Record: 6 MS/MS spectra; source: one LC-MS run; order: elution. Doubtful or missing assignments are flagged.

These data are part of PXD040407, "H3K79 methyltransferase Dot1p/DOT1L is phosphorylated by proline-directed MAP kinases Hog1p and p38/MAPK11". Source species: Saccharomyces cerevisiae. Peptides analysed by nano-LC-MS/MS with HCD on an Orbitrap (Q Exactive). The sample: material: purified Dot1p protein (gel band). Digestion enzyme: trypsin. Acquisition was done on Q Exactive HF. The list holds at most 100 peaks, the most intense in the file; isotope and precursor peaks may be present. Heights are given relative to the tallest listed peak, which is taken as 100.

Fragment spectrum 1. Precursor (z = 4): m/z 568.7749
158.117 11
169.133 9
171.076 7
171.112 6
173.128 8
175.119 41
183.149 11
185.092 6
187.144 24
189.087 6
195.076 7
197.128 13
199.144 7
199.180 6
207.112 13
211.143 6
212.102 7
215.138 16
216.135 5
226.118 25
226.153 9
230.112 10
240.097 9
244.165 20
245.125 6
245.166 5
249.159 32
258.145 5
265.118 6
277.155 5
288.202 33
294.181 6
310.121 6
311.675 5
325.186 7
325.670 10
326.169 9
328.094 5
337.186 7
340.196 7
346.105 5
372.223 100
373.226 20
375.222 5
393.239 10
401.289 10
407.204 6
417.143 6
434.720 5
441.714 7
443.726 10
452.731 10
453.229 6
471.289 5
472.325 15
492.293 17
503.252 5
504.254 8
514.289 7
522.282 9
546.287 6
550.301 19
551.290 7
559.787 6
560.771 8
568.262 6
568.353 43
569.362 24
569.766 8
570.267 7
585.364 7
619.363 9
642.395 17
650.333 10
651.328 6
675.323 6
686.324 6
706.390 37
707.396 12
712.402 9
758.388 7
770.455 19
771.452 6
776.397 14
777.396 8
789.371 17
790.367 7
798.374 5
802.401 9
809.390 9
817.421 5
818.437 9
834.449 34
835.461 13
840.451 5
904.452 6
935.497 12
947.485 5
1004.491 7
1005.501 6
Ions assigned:
m/z 175.119: y1
m/z 288.202: y2
m/z 789.371: y6
m/z 325.670: b5++
m/z 650.333: b5
m/z 393.239: b3
m/z 522.282: b4
m/z 326.169: b5++ iso1
m/z 441.714: b7-H2O++
m/z 790.367: y6 iso1
m/z 1004.491: y8
m/z 546.287: y4
m/z 675.323: y5
m/z 1005.501: y8 iso1
m/z 686.324: y11++
m/z 407.204: b6++
m/z 375.222: b3-H2O
Ranked matches: {"RVHEQYSFGYSKNEEELR picked at isotope +1": "very strong"}
Intensity explained: 17%; Bonds covered: 11 of 17; Residues whose order the peaks leave open: R1-H3, F8-Y10, S11-K12

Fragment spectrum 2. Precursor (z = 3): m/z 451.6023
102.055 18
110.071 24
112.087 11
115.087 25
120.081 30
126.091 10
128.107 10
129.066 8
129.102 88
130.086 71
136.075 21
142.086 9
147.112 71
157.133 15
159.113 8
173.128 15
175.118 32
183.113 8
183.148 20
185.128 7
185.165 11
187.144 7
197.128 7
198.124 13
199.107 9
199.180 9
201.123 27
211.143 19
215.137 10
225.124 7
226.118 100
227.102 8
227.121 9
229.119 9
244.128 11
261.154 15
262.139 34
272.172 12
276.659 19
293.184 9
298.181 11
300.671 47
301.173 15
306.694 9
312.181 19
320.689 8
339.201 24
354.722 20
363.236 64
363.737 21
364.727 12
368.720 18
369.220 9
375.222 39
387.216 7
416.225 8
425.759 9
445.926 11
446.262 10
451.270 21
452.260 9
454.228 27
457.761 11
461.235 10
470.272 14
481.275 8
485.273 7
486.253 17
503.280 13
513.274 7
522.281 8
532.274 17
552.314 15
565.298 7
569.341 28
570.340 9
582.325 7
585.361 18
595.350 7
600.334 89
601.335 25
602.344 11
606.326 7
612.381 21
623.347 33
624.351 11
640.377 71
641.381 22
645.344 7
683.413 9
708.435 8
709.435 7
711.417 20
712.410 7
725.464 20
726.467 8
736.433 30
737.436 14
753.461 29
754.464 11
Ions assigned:
m/z 600.334: y5
m/z 129.102: y1-H2O
m/z 130.086: y1-NH3
m/z 147.112: y1
m/z 640.377: b5
m/z 300.671: y5++
m/z 375.222: y3
m/z 262.139: y2
m/z 623.347: b5-NH3
m/z 736.433: b6-NH3
m/z 753.461: b6
m/z 569.341: b4
m/z 454.228: int PQID
m/z 601.335: y5 iso1
m/z 339.201: int IPQ
m/z 641.381: b5 iso1
m/z 612.381: a5
m/z 725.464: a6
m/z 276.659: b4-NH3++
m/z 312.181: b5-NH3++
m/z 102.055: imm E
m/z 368.720: b6-NH3++
m/z 486.253: y4-NH3
m/z 301.173: y5++ iso1
m/z 552.314: b4-NH3
m/z 737.436: b6-NH3 iso1
m/z 470.272: int RIEA
m/z 503.280: y4
m/z 445.926: parent-NH3+++
m/z 244.128: y2-H2O
m/z 602.344: y5 iso2
m/z 624.351: b5-NH3 iso1
m/z 754.464: b6 iso1
m/z 112.087: imm R-NH3
m/z 446.262: parent-NH3+++ iso1
m/z 570.340: b4 iso1
m/z 425.759: b7++
m/z 369.220: b6-NH3++ iso1
m/z 726.467: a6 iso1
m/z 320.689: b5++
m/z 481.275: b8-NH3++
m/z 582.325: y5-H2O
m/z 485.273: y4-H2O
Ranked matches: {"[Acetyl]-KRIEAIPQIDK": "strong"}
Precursor mass error: +2.0 ppm; Intensity explained: 56%; Bonds covered: 7 of 10; Residues whose order the peaks leave open: K1-E4

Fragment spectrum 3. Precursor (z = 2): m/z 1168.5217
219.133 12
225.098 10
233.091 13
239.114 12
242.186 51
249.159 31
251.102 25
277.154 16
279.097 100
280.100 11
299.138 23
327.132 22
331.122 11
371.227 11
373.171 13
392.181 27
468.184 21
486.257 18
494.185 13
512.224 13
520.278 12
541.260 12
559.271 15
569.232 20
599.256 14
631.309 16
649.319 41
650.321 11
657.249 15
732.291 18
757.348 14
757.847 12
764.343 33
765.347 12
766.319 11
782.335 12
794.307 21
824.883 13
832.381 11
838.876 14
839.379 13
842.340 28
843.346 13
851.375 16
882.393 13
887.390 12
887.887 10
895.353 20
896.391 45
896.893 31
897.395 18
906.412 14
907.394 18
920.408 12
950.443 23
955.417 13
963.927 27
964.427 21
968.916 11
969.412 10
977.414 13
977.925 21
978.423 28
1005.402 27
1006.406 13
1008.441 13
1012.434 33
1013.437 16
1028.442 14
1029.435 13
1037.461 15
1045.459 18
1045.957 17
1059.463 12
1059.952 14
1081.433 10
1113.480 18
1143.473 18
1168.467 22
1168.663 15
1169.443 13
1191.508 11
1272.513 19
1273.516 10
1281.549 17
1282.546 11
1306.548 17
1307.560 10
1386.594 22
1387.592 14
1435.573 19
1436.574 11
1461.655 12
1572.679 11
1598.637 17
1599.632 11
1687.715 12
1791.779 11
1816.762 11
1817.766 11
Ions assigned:
m/z 279.097: b2
m/z 896.391: b16++
m/z 649.319: b5
m/z 1012.434: y9
m/z 764.343: b6
m/z 896.893: b16++ iso1
m/z 978.423: b17++ iso1
m/z 392.181: b3
m/z 963.927: y17-H2O++
m/z 251.102: a2
m/z 950.443: b8
m/z 1386.594: y12
m/z 977.925: b17++
m/z 964.427: y17-H2O++ iso1
m/z 1113.480: y10
m/z 486.257: int DLKE
m/z 897.395: b16++ iso2
m/z 1281.549: y11-H2O
m/z 631.309: b5-H2O
m/z 851.375: b7
m/z 1013.437: y9 iso1
m/z 1037.461: b9
m/z 1387.592: y12 iso1
m/z 373.171: int KED
m/z 512.224: int SWTH
m/z 219.133: y2
m/z 1059.463: b18++
m/z 520.278: b4
m/z 765.347: b6 iso1
m/z 1687.715: y15
m/z 1461.655: b12
m/z 887.390: b16-H2O++
m/z 1572.679: y14
m/z 1816.762: y16
m/z 280.100: b2 iso1
m/z 371.227: int LKE
m/z 968.916: b17-H2O++
m/z 331.122: int SGGE
m/z 1817.766: y16 iso1
m/z 1282.546: y11-H2O iso1
m/z 650.321: b5 iso1
m/z 1791.779: b16
m/z 887.887: b16-H2O++ iso1
m/z 969.412: b17-H2O++ iso1
Ranked matches: {"YDLKEDSVSWTHSGGEYYIS": "very strong"}
Precursor mass error: +0.3 ppm; Intensity explained: 49%; Bonds covered: 14 of 19; Residues whose order the peaks leave open: Y1-D2, S13-E16, I19-S20

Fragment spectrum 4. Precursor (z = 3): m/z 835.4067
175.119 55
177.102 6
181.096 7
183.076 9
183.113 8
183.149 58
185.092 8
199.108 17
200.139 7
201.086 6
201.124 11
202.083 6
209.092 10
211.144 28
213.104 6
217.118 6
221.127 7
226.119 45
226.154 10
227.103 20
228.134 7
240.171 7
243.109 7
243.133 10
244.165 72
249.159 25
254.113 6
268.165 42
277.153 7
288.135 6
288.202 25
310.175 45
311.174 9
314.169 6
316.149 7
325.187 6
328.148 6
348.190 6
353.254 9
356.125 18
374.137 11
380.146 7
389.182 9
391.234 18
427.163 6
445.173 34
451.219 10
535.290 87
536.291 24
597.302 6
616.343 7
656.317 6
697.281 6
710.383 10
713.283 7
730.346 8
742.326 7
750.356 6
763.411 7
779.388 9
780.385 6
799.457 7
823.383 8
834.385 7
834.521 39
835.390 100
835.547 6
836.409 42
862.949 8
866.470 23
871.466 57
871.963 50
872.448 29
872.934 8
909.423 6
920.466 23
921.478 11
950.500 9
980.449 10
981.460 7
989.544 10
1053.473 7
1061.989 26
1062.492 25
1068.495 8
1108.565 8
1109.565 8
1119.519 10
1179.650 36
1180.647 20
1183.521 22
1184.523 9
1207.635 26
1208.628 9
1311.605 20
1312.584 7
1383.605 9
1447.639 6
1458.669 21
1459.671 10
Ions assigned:
m/z 310.175: y2
m/z 268.165: b3
m/z 1061.989: b18++
m/z 1062.492: b18++ iso1
m/z 1183.521: y10
m/z 1458.669: y12
m/z 1311.605: y11
m/z 1459.671: y12 iso1
m/z 710.383: y6
m/z 980.449: y16++
m/z 451.219: y4-NH3
m/z 1184.523: y10 iso1
m/z 1068.495: y9
m/z 1053.473: y17-NH3++
m/z 240.171: a3
m/z 656.317: y11++
Ranked matches: {"LGPLYTDVWFKDENDKNSAYK picked at isotope +1": "strong"}
Intensity explained: 16%; Bonds covered: 9 of 20; Residues whose order the peaks leave open: L1-P3, L4-Y5, T6-W9, E13-D15, K16-S18, Y20-K21

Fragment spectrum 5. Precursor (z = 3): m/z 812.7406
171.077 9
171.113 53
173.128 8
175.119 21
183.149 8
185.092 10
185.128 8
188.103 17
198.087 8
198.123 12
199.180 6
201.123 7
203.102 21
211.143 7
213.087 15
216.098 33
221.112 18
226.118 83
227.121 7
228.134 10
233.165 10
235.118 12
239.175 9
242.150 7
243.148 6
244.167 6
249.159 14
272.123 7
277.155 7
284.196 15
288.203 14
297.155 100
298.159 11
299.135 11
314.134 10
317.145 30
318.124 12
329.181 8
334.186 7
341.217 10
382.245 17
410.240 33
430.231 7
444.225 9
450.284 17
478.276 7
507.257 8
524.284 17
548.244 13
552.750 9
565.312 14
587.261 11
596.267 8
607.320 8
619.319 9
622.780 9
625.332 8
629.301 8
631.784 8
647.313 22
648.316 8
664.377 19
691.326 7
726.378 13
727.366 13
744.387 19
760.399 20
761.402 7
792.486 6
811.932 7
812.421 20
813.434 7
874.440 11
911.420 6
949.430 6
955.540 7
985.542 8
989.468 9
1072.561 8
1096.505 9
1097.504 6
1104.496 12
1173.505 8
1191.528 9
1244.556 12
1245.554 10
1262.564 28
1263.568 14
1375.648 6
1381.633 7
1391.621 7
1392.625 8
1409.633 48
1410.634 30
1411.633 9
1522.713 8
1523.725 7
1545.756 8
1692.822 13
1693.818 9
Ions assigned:
m/z 297.155: int PQA
m/z 171.113: b2
m/z 410.240: int PQAI
m/z 317.145: y3-H2O
m/z 1262.564: y12-NH3
m/z 647.313: int PDTPHV
m/z 203.102: y2-H2O
m/z 744.387: y7
m/z 221.112: y2
m/z 524.284: int PQAIN
m/z 284.196: b3
m/z 1263.568: y12-NH3 iso1
m/z 726.378: y7-H2O
m/z 1692.822: b16
m/z 548.244: int PDTPH
m/z 727.366: y7-NH3
m/z 298.159: int PQA iso1
m/z 314.134: int PDT
m/z 444.225: int AFPQ
m/z 1693.818: b16 iso1
m/z 648.316: int PDTPHV iso1
m/z 329.181: int INT
m/z 625.332: int PQAINT
m/z 1545.756: b15
m/z 334.186: int PHV
m/z 430.231: y4-H2O
Ranked matches: {"GILPDTPHVINDDSAFPQAINTT": "strong"}
Precursor mass error: +1.3 ppm; Intensity explained: 37%; Bonds covered: 5 of 22; Residues whose order the peaks leave open: G1-I2, P4-A15, P17-N21

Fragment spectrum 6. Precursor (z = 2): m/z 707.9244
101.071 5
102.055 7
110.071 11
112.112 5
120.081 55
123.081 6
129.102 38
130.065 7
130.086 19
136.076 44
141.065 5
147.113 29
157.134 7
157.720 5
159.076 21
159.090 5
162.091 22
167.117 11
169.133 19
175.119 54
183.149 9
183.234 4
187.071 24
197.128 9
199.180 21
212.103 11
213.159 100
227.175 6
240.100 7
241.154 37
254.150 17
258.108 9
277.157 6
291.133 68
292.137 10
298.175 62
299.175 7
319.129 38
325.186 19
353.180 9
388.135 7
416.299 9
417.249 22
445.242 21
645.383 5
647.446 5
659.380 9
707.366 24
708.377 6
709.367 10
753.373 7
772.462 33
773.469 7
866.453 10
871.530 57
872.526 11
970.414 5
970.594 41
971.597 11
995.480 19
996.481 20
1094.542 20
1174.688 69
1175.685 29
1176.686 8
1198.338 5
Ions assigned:
m/z 213.159: a2
m/z 1174.688: y10
m/z 298.175: b3
m/z 871.530: y7
m/z 120.081: imm F
m/z 175.119: y1
m/z 970.594: y8
m/z 241.154: b2
m/z 772.462: y6
m/z 1175.685: y10 iso1
m/z 417.249: a4
m/z 445.242: b4
m/z 872.526: y7 iso1
m/z 971.597: y8 iso1
m/z 416.299: y3
m/z 659.380: y5
m/z 1176.686: y10 iso2
m/z 102.055: imm E
m/z 299.175: b3 iso1
m/z 773.469: y6 iso1
Ranked matches: {"[Delta:H(2)C(2)]-TLGFVVINEIKR": "moderate"}